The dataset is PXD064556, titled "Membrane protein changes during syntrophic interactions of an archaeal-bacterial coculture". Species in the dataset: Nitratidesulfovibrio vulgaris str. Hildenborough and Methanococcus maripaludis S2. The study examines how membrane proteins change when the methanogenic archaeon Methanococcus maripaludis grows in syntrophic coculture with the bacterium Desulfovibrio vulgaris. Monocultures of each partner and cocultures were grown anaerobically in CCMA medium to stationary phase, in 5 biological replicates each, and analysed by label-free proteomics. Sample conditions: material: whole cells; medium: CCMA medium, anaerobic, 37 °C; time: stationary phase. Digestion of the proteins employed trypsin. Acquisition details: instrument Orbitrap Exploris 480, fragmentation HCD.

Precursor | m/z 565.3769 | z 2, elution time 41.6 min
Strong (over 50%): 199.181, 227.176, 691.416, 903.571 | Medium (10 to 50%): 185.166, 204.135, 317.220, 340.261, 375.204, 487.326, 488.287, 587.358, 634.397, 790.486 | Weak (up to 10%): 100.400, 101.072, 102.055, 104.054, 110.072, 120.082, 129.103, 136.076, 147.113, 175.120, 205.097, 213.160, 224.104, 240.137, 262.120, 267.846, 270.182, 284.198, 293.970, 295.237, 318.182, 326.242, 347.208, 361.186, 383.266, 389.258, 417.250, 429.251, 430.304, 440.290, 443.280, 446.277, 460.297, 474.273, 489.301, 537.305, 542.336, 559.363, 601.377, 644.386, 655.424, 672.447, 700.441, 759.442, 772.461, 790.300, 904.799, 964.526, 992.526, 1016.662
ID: IILVGFGIIGK
Conf.: secure
Also possible: nothing close
Modified residues: none | Theoretical neutral mass: 1128.7271 Da | Precursor mass error: +10.8 ppm | Matched intensity: 82% | Cleavages seen: 10 of 10 | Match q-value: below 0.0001 | Source protein: Homoserine dehydrogenase (hom, Q6LWK7) | Residues: 3-13 | Order not fixed by the main ion series: none
Peak annotations:
147.113,y1
204.135,y2
317.220,y3
430.304,y4
487.326,y5
634.397,y6
691.416,y7
790.486,y8
903.571,y9
1016.662,y10
227.176,b2
340.261,b3
700.441,b7
129.103,y1-H2O
199.181,a2
672.447,a7
185.166,internal LV-CO
205.097,internal GF
213.160,internal LV
262.120,internal GFG
270.182,internal LVG
284.198,internal GII
318.182,internal FGI
375.204,internal GFGI
383.266,internal ILVG
417.250,internal LVGF
120.082,Imm-F